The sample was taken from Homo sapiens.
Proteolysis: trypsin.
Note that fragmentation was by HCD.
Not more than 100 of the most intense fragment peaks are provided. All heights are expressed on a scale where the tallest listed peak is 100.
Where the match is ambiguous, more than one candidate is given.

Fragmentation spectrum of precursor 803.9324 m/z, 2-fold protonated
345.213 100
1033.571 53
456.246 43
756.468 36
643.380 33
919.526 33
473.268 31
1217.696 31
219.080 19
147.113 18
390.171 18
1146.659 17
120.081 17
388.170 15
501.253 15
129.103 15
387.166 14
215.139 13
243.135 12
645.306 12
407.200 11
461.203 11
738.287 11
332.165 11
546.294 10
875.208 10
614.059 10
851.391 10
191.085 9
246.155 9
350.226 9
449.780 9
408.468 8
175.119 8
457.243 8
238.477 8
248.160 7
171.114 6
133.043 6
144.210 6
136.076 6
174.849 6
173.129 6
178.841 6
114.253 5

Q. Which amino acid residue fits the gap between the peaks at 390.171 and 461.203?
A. gap=71.032; residue=alanine (A); residue mass=71.037

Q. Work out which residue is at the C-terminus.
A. K = lysine.

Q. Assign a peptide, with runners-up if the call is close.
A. LEM[+15.9949]ALNYLGIQPTK
Assignment confidence: 0.99

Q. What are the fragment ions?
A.
y1-H2O+ 129.103
Imm-Y 136.076
y1+ 147.113
int(LG) 171.114
int(M[+15.9949]A-CO) 191.085
a2+ 215.139
int(M[+15.9949]A) 219.080
b2+ 243.135
y2+ 248.160
int(M[+15.9949]AL) 332.165
y3+ 345.213
b3+ 390.171
y4-NH3+ 456.246
b4+ 461.203
y4+ 473.268
y6+ 643.380
y7+ 756.468
b7+ 851.391
y8+ 919.526
y9+ 1033.571
y10+ 1146.659
y11+ 1217.696